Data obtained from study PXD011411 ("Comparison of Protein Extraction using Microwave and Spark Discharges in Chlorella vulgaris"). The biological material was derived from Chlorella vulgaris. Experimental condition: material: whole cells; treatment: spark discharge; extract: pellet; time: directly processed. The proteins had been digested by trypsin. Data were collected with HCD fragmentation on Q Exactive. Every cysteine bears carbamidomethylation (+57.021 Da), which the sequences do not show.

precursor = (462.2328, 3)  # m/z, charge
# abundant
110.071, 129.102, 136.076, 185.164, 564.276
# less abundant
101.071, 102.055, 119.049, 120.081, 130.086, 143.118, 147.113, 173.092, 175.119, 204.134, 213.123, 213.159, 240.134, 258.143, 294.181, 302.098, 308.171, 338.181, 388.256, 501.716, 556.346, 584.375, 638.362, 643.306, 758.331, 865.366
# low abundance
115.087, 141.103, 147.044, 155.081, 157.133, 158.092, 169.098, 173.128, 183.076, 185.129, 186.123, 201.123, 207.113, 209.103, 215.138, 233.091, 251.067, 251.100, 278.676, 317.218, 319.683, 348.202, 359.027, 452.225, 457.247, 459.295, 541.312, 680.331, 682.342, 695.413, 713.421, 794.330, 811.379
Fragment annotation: 175.119 y1 | 338.181 y2 | 564.276 y4 | 794.330 y6 | 865.366 y7 | 501.716 y8++ | 643.306 y11++ | 213.159 b2 | 158.092 y1-NH3 | 185.164 a2 | 302.098 internal ADD | 308.171 internal AVH | 102.055 Imm-E | 110.071 Imm-H | 136.076 Imm-Y
Suggested sequence: VIAVHADDPEYR - 99%
Modifications: none | Elemental formula: C61H93N17O20 | Theoretical neutral mass: 1383.6783 Da | Precursor error: -1.2 ppm | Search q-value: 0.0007 | Organism: Chlorella vulgaris